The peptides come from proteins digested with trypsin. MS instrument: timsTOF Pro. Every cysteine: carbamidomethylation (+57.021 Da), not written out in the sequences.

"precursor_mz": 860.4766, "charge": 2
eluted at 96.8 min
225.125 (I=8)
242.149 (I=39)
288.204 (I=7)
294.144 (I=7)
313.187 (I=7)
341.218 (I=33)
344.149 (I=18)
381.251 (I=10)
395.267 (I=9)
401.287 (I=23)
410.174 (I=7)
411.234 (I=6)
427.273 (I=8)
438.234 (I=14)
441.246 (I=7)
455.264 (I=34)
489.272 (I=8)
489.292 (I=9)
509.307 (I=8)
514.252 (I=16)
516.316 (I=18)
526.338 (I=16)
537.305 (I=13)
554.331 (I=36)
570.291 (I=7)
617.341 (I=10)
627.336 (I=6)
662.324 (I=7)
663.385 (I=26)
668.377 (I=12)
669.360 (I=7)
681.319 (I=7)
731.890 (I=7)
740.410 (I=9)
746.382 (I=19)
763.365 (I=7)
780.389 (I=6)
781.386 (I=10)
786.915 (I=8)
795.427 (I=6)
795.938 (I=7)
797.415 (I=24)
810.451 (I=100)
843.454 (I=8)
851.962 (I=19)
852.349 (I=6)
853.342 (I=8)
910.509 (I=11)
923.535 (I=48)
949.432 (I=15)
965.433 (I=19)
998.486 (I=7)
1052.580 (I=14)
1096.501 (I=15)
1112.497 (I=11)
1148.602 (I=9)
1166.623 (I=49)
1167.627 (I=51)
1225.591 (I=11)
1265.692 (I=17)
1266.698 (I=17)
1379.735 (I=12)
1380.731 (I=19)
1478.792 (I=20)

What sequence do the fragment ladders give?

The neutral mass calculated from the precursor m/z 860.4766 and charge 2+ is 1718.939 Da.

The y series goes from the C-terminus, and its starting value is water plus a proton (19.018):
y2 288.204: +269.186 = possibly L/I + R
y3 401.287: +113.083 = L/I
y4 516.316: +115.029 = D
y5 663.385: +147.069 = F
y6 810.451: +147.066 = F
y7 923.535: +113.084 = L/I
y8 1052.580: +129.045 = E
y9 1166.623: +114.043 = N
y10 1265.692: +99.069 = V
y11 1379.735: +114.043 = N
y12 1478.792: +99.057 = V
The whole peptide (MH+) lies 241.15 above the last y ion, matching possibly L/I + Q

Take a proton (1.007) as the start and read the b series from the N-terminus:
b2 242.149: +241.142 = possibly L/I + Q
b3 341.218: +99.069 = V
b4 455.264: +114.046 = N
b5 554.331: +99.067 = V
b6 668.377: +114.046 = N
b7 797.415: +129.038 = E
b8 910.509: +113.094 = L/I

Result: (241.142 Da)VNVNELFFDL(269.186 Da), incomplete where a mass is shown. L stands for leucine or isoleucine, which have the same mass.

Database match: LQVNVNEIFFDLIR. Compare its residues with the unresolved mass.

241.142 Da is LQ, whose residues add up to 241.143.
269.186 Da is IR, whose residues add up to 269.185.
Whole peptide: calculated 1718.936 Da, measured 1718.939.

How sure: confident
Ions assigned:
b2-NH3 225.125
b2 242.149
y2 288.204
int. VNV 313.187
b3 341.218
y3 401.287
int. FFD 410.174
b4-NH3 438.234
int. QVNV 441.246
b4 455.264
int. FDLI 489.272
y4 516.316
a5 526.338
b5-NH3 537.305
b5 554.331
y5 663.385
b6 668.377
b7-NH3 780.389
y13-NH3++ 795.427
b7 797.415
y6 810.451
parent-NH3++ 851.962
b8 910.509
y7 923.535
y8 1052.580
y9-H2O 1148.602
y9 1166.623
y9 isotope 1167.627
y10 1265.692
y10 isotope 1266.698
y11 1379.735
y11 isotope 1380.731
y12 1478.792